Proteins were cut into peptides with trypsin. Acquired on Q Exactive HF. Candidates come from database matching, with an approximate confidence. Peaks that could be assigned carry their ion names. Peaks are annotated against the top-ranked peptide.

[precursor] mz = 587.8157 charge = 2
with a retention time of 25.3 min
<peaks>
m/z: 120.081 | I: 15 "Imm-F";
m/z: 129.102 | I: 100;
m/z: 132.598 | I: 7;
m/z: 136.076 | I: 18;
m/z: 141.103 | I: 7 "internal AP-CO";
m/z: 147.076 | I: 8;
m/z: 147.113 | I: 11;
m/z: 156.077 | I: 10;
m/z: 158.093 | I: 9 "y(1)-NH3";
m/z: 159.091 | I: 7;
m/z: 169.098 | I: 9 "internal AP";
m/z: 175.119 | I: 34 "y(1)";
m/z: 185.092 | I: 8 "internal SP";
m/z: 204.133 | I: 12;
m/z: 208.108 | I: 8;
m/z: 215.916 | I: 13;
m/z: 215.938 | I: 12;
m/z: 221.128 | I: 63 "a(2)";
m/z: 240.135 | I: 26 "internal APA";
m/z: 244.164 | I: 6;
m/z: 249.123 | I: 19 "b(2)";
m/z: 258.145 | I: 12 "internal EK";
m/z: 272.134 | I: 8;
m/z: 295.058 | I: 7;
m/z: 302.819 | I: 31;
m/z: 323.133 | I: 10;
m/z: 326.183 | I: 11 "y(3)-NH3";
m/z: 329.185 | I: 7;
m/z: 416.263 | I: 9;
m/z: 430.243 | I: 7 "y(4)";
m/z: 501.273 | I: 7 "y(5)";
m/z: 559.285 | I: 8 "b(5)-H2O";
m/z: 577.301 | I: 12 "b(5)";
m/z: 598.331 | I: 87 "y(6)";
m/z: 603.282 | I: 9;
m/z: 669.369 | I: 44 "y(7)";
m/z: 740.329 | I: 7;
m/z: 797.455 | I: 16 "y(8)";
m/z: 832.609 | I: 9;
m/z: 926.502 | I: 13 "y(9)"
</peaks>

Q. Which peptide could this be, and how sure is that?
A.
* TFEKAPASPAR: secure

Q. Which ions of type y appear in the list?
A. y1, y4, y5, y6, y7, y8 and y9.

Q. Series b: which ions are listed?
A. b2 and b5.